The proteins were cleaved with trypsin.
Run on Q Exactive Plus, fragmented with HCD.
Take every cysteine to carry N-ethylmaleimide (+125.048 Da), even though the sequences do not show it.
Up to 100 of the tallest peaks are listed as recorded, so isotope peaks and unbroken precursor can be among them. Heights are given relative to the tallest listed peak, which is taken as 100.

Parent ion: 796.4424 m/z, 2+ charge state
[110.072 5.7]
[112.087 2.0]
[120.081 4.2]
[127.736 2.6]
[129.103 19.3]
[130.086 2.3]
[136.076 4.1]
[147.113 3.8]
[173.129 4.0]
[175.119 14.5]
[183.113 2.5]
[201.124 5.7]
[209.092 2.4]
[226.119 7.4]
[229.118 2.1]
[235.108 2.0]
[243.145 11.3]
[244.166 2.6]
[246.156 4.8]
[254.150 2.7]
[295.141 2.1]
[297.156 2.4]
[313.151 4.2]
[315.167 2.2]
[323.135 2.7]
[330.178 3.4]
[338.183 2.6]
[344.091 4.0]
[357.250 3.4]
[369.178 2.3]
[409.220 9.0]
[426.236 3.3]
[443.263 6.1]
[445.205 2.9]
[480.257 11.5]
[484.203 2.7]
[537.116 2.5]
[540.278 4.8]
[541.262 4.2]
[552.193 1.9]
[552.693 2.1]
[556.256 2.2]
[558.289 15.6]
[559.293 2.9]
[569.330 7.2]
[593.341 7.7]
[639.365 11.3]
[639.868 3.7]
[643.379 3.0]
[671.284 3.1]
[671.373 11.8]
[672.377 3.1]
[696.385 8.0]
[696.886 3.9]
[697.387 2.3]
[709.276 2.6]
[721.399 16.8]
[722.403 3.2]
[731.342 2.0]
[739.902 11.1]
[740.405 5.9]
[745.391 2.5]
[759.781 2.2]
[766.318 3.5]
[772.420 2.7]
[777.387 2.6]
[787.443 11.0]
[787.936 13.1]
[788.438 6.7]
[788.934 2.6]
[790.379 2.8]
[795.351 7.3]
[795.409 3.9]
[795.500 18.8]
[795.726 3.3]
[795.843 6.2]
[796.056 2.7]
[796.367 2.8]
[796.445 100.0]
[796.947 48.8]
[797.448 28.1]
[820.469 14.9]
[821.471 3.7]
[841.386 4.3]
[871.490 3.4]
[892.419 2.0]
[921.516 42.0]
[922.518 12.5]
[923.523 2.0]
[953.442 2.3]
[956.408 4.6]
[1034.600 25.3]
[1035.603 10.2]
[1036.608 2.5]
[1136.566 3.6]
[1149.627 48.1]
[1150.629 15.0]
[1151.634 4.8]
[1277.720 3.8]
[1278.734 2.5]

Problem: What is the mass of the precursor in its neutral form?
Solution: Computed: 1590.870 Da. Method: (m/z − 1.00728) × 2.

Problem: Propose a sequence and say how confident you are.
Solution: LSNKDITVQIAYAR, 99%

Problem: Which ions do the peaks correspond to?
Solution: 796.45: p++, 796.95: p++ 13C, 1149.63: y10, 921.52: y8, 797.45: p++ 13C2, 1034.60: y9, 721.40: y6, 558.29: b5, 1150.63: y10 13C, 820.47: y7, 175.12: y1, 787.94: p-NH3++, 922.52: y8 13C, 671.37: b6, 480.26: y4, 639.37: y11++, 243.15: int NK, 739.90: y13++, 787.44: p-H2O++, 1035.60: y9 13C, 409.22: y3, 696.39: y12++, 593.34: y5, 788.44: p-NH3++ 13C, 443.26: b4, 740.41: y13++ 13C, 201.12: b2, 540.28: b5-H2O, 1151.63: y10 13C2, 246.16: y2, 541.26: b5-NH3, 136.08: immonium Y, 173.13: a2, 696.89: y12++ 13C, 1277.72: y11, 821.47: y7 13C, 639.87: y11++ 13C, 871.49: b8, 330.18: int SNK, 426.24: b4-NH3, 722.40: y6 13C, 672.38: b6 13C, 643.38: a6, 445.21: int SNKD, 559.29: b5 13C, 772.42: b7, 788.93: p-NH3++ 13C2, 1278.73: y11 13C, 1036.61: y9 13C2, 183.11: b2-H2O, 297.16: b3-H2O, 697.39: y12++ 13C2, 315.17: b3, 229.12: int DI, 923.52: y8 13C2, 112.09: immonium R-NH3, 235.11: int AY

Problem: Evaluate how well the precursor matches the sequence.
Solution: The expected m/z is 796.4438, making the error -1.7 ppm.

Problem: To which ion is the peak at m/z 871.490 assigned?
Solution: The peak at m/z 871.490 is b8: the first 8 residues (LSNKDITV), charge 1+.

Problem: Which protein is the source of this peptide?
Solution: Large ribosomal subunit protein uL18 (RpL5, Q9W5R8), residues 55 to 68 (shared; other genes: 1).

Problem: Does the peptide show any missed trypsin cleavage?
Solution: The number of missed sites is 1: after K4.